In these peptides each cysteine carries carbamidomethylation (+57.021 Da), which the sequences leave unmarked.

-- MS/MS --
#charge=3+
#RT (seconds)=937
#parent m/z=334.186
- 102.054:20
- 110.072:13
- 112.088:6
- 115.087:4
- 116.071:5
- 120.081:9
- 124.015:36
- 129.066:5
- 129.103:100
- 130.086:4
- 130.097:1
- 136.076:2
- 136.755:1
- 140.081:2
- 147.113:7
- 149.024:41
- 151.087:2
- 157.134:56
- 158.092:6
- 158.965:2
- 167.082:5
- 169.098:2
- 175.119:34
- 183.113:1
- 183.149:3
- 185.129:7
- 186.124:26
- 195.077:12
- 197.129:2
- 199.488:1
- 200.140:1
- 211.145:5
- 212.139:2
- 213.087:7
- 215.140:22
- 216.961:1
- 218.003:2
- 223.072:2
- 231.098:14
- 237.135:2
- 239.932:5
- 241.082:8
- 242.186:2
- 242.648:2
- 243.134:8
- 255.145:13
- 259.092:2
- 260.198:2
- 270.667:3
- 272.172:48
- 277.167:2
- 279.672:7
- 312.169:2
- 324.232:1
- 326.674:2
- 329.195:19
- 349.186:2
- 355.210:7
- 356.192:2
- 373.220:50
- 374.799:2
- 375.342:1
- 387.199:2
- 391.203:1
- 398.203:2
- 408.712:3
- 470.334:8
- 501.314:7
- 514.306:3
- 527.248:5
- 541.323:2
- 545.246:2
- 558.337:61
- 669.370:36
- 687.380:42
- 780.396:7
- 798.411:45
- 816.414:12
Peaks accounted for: 175.119 -> y1 +R, 272.172 -> y2 +P, 373.220 -> y3 +T, 501.314 -> y4 +K, 558.337 -> y5 +G, 279.672 -> y5 2+, 687.380 -> y6 +E, 408.712 -> y7 2+ +E, 185.129 -> b2 +AL, 158.092 -> y1-NH3, 255.145 -> y2-NH3, 355.210 -> y3-H2O, 356.192 -> y3-NH3, 242.648 -> y4-NH3 2+, 270.667 -> y5-H2O 2+, 669.370 -> y6-H2O, 798.411 -> y7-H2O, 157.134 -> a2, 186.124 -> int GK, 215.140 -> int LE-CO, 231.098 -> int EE-CO, 241.082 -> int EE-H2O, 243.134 -> int LE, 259.092 -> int EE, 102.054 -> immonium E, 112.088 -> immonium R-NH3
Best candidate: ALEEGKTPR
Estimated probability: 99%
Modified residues: none
Calculated monoisotopic mass: 999.5349 Da
Cleavages seen: 7 of 8
Protein match: Methionine--tRNA ligase (metG, A0AA87NRE7)
Residues: 59-67
Neutral mass: 999.536 Da
Residues whose order the peaks leave open: A1-L2

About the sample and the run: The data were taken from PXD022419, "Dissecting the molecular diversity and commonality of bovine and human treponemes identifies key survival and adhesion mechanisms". Recorded for this sample: material: cell pellet. Enzyme used for proteolysis: trypsin. Acquisition was done on Q Exactive.